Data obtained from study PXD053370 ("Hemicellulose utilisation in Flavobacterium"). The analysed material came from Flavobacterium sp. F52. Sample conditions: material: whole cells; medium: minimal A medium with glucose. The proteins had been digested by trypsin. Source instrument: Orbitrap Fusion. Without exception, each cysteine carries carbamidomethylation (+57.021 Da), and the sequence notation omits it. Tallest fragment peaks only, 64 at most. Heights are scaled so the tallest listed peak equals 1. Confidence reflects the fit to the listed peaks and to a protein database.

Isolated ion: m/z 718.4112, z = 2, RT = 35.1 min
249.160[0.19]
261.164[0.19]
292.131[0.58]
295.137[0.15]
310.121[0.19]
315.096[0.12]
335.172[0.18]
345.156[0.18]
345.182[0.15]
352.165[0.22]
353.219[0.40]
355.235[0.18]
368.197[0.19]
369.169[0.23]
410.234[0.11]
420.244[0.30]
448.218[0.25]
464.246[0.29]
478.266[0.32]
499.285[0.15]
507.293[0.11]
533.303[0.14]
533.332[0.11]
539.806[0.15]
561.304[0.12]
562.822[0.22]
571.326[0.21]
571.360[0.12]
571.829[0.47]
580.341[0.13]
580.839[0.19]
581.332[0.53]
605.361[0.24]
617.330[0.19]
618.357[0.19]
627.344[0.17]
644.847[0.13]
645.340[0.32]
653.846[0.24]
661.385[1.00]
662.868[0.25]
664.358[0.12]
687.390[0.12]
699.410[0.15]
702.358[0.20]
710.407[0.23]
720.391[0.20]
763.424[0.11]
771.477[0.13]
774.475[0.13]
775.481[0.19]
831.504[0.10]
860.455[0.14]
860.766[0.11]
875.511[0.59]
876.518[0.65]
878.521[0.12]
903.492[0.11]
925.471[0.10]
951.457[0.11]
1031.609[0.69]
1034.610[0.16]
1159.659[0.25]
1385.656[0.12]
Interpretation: IYQGVTLGALSVSK
Probability: 0.99
Also possible: none
Calculated monoisotopic mass: 1434.8082 Da
Explained intensity: 37%
Bonds covered: 7 of 13
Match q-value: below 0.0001
Assignments:
661.385: y7
1031.609: y11
876.518: y9 isotope
875.511: y9
571.829: y12-NH3++
420.244: y4
448.218: internal YQGV
1159.659: y12
571.326: y12-H2O++
249.160: a2
355.235: internal LGAL
580.341: y12++
774.475: y8
561.304: b5
903.492: b9
533.332: y5